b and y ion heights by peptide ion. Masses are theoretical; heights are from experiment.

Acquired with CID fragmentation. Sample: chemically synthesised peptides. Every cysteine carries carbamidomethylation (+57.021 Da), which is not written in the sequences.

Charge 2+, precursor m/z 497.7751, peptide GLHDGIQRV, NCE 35
[274.19, 30] = y2;
[308.17, 100] = b3;
[344.19, 40] = y6(2+);
[402.25, 80] = y3;
[412.72, 999] = y7(2+);
[423.20, 110] = b4;
[439.24, 200] = b8(2+);
[469.26, 30] = y8(2+);
[480.22, 549] = b5;
[515.33, 40] = y4;
[572.35, 240] = y5;
[593.30, 50] = b6;
[687.38, 310] = y6;
[721.36, 30] = b7;
[824.44, 40] = y7

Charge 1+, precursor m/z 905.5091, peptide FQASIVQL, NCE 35
[276.13, 84] = b2;
[347.17, 96] = b3;
[359.23, 60] = y3;
[434.20, 36] = b4;
[472.31, 48] = y4;
[547.29, 397] = b5;
[559.34, 108] = y5;
[630.38, 193] = y6;
[646.36, 746] = b6;
[758.44, 60] = y7;
[774.41, 999] = b7

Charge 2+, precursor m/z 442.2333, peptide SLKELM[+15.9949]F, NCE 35
[166.09, 490] = y1;
[201.12, 310] = b2;
[313.12, 280] = y2;
[329.22, 50] = b3;
[342.18, 20] = y5(2+);
[359.69, 360] = b6(2+);
[398.72, 30] = y6(2+);
[426.21, 50] = y3;
[458.26, 30] = b4;
[555.25, 70] = y4;
[571.34, 230] = b5;
[683.34, 979] = y5;
[718.38, 999] = b6

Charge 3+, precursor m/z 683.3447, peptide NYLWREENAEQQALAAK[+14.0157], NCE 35
[232.17, 20] = y2;
[278.11, 90] = b2;
[303.20, 30] = y3;
[372.22, 20] = y7(2+);
[391.20, 110] = b3;
[416.29, 60] = y4;
[436.75, 10] = y8(2+);
[472.26, 30] = y9(2+);
[487.32, 120] = y5;
[496.24, 10] = b7(2+);
[529.29, 30] = y10(2+);
[553.26, 30] = b8(2+);
[577.28, 30] = b4;
[588.78, 80] = b9(2+);
[593.81, 10] = y11(2+);
[615.38, 110] = y6;
[653.30, 90] = b10(2+);
[658.33, 10] = y12(2+);
[717.33, 90] = b11(2+);
[733.38, 20] = b5;
[736.38, 140] = y13(2+);
[743.44, 160] = y7;
[781.36, 110] = b12(2+);
[816.87, 100] = b13(2+);
[829.42, 559] = y14(2+);
[862.42, 10] = b6;
[872.48, 90] = y8;
[873.42, 100] = b14(2+);
[885.96, 999] = y15(2+);
[908.93, 80] = b15(2+);
[943.52, 30] = y9;
[944.45, 40] = b16(2+);
[991.46, 30] = b7;
[1057.56, 20] = y10;
[1105.51, 10] = b8;
[1176.54, 20] = b9;
[1305.59, 20] = b10

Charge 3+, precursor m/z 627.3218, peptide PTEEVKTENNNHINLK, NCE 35
[199.11, 50] = b2;
[260.20, 20] = y2;
[328.15, 170] = b3;
[342.68, 10] = b6(2+);
[369.72, 30] = y6(2+);
[374.24, 90] = y3;
[426.74, 20] = y7(2+);
[457.19, 100] = b4;
[457.73, 30] = b8(2+);
[483.76, 100] = y8(2+);
[487.32, 250] = y4;
[514.75, 40] = b9(2+);
[548.28, 60] = y9(2+);
[556.26, 120] = b5;
[571.77, 50] = b10(2+);
[598.80, 290] = y10(2+);
[662.85, 210] = y11(2+);
[684.36, 50] = b6;
[697.32, 140] = b12(2+);
[712.39, 290] = y12(2+);
[738.43, 60] = y6;
[753.86, 60] = b13(2+);
[776.91, 300] = y13(2+);
[785.40, 30] = b7;
[810.88, 150] = b14(2+);
[841.43, 999] = y14(2+);
[852.47, 50] = y7;
[867.43, 260] = b15(2+);
[891.95, 859] = y15(2+);
[914.45, 40] = b8;
[966.51, 50] = y8;
[1028.49, 30] = b9;
[1095.55, 30] = y9;
[1142.53, 10] = b10;
[1196.60, 60] = y10

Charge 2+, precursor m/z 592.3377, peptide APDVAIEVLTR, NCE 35
[175.12, 20] = y1;
[276.17, 150] = y2;
[284.12, 200] = b3;
[309.18, 10] = y5(2+);
[365.73, 20] = y6(2+);
[383.19, 260] = b4;
[389.25, 150] = y3;
[401.25, 10] = y7(2+);
[450.78, 30] = y8(2+);
[454.23, 220] = b5;
[488.32, 220] = y4;
[508.29, 10] = y9(2+);
[556.82, 490] = y10(2+);
[567.31, 190] = b6;
[617.36, 589] = y5;
[696.36, 100] = b7;
[730.45, 729] = y6;
[795.42, 80] = b8;
[801.48, 999] = y7;
[900.55, 180] = y8;
[908.51, 120] = b9;
[1009.56, 30] = b10;
[1015.58, 190] = y9